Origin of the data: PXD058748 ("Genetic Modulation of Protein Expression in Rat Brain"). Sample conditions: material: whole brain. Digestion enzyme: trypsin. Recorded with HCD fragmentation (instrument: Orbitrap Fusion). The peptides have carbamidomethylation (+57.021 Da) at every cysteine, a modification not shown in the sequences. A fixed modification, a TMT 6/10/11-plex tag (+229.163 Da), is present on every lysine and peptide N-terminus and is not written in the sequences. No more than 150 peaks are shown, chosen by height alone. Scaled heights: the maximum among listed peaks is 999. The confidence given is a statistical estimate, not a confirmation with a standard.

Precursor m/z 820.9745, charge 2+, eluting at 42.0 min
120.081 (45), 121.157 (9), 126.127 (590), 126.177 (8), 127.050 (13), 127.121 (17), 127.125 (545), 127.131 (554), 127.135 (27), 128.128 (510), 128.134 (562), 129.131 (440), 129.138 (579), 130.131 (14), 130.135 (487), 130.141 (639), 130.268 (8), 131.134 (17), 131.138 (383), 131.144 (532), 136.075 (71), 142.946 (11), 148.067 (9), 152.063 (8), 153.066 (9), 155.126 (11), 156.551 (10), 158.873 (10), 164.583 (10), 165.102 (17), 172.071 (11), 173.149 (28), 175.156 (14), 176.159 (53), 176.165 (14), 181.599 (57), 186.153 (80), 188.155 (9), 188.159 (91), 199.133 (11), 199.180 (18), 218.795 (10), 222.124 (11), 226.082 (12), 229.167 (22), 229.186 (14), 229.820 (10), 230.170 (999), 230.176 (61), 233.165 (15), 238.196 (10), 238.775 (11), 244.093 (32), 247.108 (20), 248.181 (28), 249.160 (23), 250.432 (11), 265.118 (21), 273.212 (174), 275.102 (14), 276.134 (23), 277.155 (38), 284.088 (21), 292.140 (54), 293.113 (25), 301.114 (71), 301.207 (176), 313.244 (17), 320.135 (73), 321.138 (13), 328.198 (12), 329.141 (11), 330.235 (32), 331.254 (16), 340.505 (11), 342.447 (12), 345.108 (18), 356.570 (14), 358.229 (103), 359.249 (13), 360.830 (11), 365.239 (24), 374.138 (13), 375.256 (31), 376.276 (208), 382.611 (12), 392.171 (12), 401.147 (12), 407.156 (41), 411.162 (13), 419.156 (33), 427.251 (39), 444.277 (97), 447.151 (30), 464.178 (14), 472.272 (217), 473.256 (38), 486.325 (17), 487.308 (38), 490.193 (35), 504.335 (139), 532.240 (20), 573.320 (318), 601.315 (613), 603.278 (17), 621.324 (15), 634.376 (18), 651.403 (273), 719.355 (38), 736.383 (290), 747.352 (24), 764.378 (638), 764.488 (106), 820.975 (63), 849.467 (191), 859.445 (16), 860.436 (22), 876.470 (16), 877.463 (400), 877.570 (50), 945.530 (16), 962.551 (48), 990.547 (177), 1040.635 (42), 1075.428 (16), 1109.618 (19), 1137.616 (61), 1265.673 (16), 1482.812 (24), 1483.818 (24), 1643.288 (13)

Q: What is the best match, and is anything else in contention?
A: {"AGNEYLIFQK": "99%"}

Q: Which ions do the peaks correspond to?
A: 230.170 [whole tag], 130.141 [tag reporter], 764.378 [b5+], 601.315 [b4+], 126.127 [tag reporter], 129.138 [tag reporter], 128.134 [tag reporter], 127.131 [tag reporter], 127.125 [tag reporter], 131.144 [tag reporter], 128.128 [tag reporter], 130.135 [tag reporter], 129.131 [tag reporter], 877.463 [b6+], 131.138 [tag reporter], 573.320 [a4+], 736.383 [a5+], 651.403 [y3+], 472.272 [b3+], 376.276 [y1+], 849.467 [a6+], 990.547 [b7+], 301.207 [b1+], 273.212 [a1+], 504.335 [y2+], 764.488 [y4+], 358.229 [b2+], 444.277 [a3+], 301.114 [internal-GNE], 136.075 [immonium Y], 820.975 [precursor++], 1137.616 [b8+], 877.570 [y5+], 962.551 [a7+], 120.081 [immonium F], 1040.635 [y6+], 407.156 [internal-NEY], 277.155 [internal-YL], 487.308 [y2-NH3+], 244.093 [internal-NE], 330.235 [a2+], 127.135 [tag reporter], 293.113 [internal-EY], 747.352 [b5-NH3+], 249.160 [internal-YL-CO], 276.134 [internal-FQ], 860.436 [b6-NH3+], 265.118 [internal-EY-CO], 1109.618 [a8+], 634.376 [y3-NH3+], 127.121 [tag reporter], 486.325 [y2-H2O+], 131.134 [tag reporter], 859.445 [b6-H2O+], 1265.673 [b9+], 130.131 [tag reporter], 464.178 [internal-GNEY], 275.102 [internal-EY-H2O], 359.249 [y1-NH3+], 226.082 [internal-NE-H2O], 172.071 [internal-GN]

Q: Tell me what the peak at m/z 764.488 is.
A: m/z 764.488 is labelled y4+, which refers to the last 4 residues (IFQK), charge 1+.

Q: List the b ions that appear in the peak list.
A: b1, b2, b3, b4, b5, b6, b7, b8 and b9.